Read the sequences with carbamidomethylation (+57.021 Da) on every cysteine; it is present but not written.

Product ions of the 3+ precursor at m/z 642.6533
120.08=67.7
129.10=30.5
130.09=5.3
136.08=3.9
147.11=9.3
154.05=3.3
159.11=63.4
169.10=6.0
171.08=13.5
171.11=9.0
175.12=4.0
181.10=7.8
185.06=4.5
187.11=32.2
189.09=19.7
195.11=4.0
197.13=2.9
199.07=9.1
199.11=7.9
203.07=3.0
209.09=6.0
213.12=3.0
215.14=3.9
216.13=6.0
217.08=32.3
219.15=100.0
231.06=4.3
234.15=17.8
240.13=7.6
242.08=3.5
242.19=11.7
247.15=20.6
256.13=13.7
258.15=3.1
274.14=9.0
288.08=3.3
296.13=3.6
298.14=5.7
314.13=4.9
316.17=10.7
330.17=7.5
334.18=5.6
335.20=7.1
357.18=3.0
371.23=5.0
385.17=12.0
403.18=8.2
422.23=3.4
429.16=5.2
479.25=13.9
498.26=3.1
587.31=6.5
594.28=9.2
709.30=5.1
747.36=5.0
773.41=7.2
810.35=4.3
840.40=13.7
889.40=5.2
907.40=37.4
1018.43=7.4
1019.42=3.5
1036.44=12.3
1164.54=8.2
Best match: FVSVSELKEPTDDGSTSK (firm, 99%)
Mods: none | Error: +6.0 ppm | Explained intensity: 90% | Cleavages seen: 14 of 17 | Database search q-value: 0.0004 | Measured neutral mass: 1924.938 Da
Matched peaks: 120.08 (imm. F), 129.10 (y1-H2O), 130.09 (y1-NH3), 147.11 (y1), 159.11 (internal VS-CO), 169.10 (internal VS-H2O), 171.08 (internal ST-H2O), 171.11 (internal PT-CO), 181.10 (internal PT-H2O), 187.11 (internal VS), 189.09 (internal ST), 199.07 (internal SE-H2O), 199.11 (internal PT), 203.07 (internal DD-CO), 216.13 (y2-H2O), 217.08 (internal SE), 219.15 (a2), 231.06 (internal DD), 234.15 (y2), 240.13 (internal KE-H2O), 242.19 (internal LK), 247.15 (b2), 256.13 (internal SVS-H2O), 258.15 (internal KE), 274.14 (internal SVS), 288.08 (internal DDG), 296.13 (internal PTD-H2O), 314.13 (internal PTD), 316.17 (b3-H2O), 330.17 (internal SEL), 334.18 (b3), 335.20 (y3), 371.23 (internal ELK), 403.18 (internal SVSE), 422.23 (y4), 429.16 (internal PTDD), 479.25 (y5), 594.28 (y6), 709.30 (y7), 747.36 (y14 2+), 810.35 (y8), 840.40 (y16 2+), 889.40 (y9-H2O), 907.40 (y9), 1018.43 (y10-H2O), 1019.42 (y10-NH3), 1036.44 (y10), 1164.54 (y11)

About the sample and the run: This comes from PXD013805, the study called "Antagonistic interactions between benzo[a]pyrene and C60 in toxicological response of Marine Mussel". Organism: Mytilus galloprovincialis. Conditions of this sample: material: digestive gland. Digest: trypsin. Recorded on LTQ Orbitrap Velos.